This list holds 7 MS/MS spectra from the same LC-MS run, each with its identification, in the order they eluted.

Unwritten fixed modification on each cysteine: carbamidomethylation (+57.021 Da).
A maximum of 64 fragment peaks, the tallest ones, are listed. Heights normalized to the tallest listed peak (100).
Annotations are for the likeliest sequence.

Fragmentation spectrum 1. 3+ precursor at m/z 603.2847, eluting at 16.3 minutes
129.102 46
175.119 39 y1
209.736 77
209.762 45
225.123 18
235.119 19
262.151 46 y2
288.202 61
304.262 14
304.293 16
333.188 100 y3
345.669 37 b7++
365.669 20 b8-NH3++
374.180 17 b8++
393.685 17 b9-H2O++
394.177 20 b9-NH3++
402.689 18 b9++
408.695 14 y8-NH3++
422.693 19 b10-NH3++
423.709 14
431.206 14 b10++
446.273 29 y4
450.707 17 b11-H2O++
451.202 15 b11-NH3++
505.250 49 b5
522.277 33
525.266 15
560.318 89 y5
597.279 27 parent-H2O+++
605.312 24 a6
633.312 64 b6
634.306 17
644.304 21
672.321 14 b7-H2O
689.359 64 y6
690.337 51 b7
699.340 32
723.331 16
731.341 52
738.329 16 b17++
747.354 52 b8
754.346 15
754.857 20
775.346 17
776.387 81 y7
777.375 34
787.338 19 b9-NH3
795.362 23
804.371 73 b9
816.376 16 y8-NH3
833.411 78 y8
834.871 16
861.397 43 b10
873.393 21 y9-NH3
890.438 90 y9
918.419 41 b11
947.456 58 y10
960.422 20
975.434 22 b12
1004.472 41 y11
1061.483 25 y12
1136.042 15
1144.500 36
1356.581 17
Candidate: RFSGGQGGGGGGGSENLASR, near certain
Organism: Toxoplasma gondii

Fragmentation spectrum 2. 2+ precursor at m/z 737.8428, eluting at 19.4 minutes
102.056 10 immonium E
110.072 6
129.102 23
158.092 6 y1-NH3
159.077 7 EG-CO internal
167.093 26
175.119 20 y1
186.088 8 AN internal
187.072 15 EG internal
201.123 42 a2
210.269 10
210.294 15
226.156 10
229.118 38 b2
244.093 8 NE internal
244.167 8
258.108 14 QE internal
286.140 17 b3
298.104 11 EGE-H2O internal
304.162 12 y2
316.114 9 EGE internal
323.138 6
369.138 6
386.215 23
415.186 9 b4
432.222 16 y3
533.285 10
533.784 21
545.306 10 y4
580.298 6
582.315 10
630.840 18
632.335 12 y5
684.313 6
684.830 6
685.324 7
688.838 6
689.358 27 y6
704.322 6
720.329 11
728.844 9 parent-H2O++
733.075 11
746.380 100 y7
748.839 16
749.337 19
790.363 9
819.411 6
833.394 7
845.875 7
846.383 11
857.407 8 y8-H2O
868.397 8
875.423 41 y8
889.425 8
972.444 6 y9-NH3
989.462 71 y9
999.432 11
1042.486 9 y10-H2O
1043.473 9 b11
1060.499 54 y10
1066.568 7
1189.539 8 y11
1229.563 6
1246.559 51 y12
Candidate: VEGEANEGGSLQER, near certain
Organism: Toxoplasma gondii

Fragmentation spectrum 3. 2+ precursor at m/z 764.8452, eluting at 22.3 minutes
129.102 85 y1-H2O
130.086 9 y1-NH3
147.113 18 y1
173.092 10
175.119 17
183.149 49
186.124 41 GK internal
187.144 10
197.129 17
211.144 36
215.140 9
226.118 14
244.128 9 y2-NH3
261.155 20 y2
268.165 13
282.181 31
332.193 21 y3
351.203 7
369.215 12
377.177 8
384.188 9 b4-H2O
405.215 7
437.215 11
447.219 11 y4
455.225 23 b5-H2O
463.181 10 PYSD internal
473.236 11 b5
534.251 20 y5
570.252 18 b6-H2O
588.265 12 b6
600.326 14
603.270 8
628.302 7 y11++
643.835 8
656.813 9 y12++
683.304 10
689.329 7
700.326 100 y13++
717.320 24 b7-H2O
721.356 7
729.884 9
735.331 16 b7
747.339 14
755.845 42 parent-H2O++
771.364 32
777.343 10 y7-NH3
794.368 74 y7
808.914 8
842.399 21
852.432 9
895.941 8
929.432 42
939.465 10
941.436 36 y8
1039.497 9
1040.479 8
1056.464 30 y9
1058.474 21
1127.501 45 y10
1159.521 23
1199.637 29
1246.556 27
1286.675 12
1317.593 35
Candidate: ESGKADFPYSDANK, near certain
Organism: Toxoplasma gondii

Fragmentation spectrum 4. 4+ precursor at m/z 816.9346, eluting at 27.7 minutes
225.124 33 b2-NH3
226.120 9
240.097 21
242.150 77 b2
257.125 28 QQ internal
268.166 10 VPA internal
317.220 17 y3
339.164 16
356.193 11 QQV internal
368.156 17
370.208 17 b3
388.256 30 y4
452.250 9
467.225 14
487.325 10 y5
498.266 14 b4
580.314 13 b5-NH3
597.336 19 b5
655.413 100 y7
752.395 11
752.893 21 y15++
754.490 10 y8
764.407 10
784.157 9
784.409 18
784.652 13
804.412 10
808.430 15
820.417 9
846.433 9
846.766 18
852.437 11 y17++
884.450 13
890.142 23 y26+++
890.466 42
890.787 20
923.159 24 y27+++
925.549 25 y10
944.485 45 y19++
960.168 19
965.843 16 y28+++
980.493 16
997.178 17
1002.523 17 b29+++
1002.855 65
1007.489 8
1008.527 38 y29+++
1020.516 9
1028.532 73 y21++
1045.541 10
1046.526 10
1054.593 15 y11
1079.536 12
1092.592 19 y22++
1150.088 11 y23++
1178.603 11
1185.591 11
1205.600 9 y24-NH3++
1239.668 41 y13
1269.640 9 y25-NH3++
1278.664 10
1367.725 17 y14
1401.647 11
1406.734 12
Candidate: LQQQVLQQDKPAPSQAHQGQEGNVPAVAGIK, near certain
Organism: Toxoplasma gondii

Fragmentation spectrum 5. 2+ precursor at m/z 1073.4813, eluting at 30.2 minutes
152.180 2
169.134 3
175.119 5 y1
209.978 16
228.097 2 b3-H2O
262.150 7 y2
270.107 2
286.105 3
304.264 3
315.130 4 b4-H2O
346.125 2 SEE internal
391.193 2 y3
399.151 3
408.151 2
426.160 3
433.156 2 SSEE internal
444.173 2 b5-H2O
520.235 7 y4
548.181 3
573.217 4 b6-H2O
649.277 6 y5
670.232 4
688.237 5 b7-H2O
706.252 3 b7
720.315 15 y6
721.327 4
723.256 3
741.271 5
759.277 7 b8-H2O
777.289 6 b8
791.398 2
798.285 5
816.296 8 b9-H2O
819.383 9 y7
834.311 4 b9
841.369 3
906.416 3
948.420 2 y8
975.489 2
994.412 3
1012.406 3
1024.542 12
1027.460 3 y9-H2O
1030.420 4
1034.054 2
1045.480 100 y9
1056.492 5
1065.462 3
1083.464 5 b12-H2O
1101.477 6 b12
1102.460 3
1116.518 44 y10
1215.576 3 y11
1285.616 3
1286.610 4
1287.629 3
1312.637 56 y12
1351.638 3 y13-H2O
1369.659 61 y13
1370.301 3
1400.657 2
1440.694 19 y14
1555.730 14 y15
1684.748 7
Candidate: GTSSEEDAGPVAPEVAEEESR, near certain
Organism: Toxoplasma gondii

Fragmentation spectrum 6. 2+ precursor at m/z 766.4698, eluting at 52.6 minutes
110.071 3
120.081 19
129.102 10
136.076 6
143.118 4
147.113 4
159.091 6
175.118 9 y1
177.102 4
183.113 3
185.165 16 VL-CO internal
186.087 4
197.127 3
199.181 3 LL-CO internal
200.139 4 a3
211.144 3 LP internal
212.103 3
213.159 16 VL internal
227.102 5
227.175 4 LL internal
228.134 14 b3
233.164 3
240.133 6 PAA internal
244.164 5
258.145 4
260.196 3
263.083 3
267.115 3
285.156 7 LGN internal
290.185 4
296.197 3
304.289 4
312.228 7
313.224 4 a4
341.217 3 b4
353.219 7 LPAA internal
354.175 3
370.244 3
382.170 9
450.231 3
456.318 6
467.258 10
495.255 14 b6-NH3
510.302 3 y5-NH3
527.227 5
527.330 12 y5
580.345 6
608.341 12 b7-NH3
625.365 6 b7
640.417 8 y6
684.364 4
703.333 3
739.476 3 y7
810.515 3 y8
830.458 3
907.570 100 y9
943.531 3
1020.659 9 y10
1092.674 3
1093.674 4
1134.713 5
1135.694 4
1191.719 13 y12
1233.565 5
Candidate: GGLLGNLPAVLPAALR, near certain
Organism: Toxoplasma gondii

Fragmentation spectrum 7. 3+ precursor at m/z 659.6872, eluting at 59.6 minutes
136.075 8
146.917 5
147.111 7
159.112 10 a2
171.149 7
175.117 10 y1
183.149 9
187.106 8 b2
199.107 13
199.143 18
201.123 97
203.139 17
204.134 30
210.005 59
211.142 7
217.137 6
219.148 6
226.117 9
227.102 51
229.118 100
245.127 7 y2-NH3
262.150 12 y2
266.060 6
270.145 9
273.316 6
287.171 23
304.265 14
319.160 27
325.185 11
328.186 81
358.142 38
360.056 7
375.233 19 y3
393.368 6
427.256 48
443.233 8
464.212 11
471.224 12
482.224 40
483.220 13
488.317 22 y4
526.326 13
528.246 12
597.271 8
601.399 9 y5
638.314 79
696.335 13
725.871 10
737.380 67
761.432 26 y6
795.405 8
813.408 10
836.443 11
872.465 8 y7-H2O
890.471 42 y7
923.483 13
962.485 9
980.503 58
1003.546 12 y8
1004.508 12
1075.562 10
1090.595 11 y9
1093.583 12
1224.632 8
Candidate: VSFAASPLNSLECLILSR, very likely
Organism: Toxoplasma gondii

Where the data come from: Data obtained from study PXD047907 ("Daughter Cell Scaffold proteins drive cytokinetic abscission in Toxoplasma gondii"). Material from Toxoplasma gondii GT1 was analysed. The study characterises Daughter Cell Scaffold proteins (DCS1, DCS2, PP2A-B2/DCS3) needed for cytokinetic abscission in Toxoplasma gondii tachyzoites. HA-tagged auxin-degradable strains and the parental Tir1 strain were used in anti-HA co-immunoprecipitations, with input and bound fractions analysed by mass spectrometry to find interacting partners. Tachyzoite lysates immunoprecipitated with anti-HA (Protein A beads); inputs urea/trypsin digested, IPs digested with iST kit (Trypsin/LysC); nanoLC C18 90 min gradient on Q Exactive HF, DDA top20 HCD. Sample details: material: tachyzoites. Proteins were cut into peptides with trypsin.